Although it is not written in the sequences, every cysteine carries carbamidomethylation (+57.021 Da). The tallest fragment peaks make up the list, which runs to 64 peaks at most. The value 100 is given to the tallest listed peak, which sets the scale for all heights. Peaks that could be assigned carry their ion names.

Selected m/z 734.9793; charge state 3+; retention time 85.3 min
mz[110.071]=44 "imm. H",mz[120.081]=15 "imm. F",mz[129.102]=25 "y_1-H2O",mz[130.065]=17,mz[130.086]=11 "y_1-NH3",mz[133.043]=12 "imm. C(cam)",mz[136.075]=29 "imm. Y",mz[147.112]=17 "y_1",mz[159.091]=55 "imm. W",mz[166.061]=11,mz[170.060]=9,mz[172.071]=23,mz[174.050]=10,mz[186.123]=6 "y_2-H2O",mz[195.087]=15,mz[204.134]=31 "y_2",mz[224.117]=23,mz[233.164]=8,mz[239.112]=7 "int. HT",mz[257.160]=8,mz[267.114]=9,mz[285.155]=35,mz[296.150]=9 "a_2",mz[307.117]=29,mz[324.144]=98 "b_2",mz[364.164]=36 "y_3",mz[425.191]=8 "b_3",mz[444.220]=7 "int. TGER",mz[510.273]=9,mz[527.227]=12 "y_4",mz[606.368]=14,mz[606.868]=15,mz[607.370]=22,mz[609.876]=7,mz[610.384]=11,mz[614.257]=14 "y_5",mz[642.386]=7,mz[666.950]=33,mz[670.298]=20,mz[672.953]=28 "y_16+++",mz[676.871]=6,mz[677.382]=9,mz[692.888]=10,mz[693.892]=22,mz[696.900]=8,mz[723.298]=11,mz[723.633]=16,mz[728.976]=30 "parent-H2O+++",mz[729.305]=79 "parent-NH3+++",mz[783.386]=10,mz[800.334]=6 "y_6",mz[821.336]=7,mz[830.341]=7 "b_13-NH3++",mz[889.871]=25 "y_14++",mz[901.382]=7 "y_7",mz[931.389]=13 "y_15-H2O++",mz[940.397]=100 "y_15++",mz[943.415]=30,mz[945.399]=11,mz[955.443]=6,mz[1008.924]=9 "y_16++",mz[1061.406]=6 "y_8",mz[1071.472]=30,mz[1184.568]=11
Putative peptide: WHTGERPFMCTWSYCGK, probability 0.99
Precursor mass error: -3.3 ppm; Intensity explained: 59%; Bonds covered: 11 of 16; Source protein: Transcription factor Sp1 (SP1, P08047); Observed mass: 2201.916 Da; Residues the ladder does not order: G4-M9

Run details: Sampled organism(s): Homo sapiens. The protein sample was treated with trypsin for digestion. Frag. method: HCD.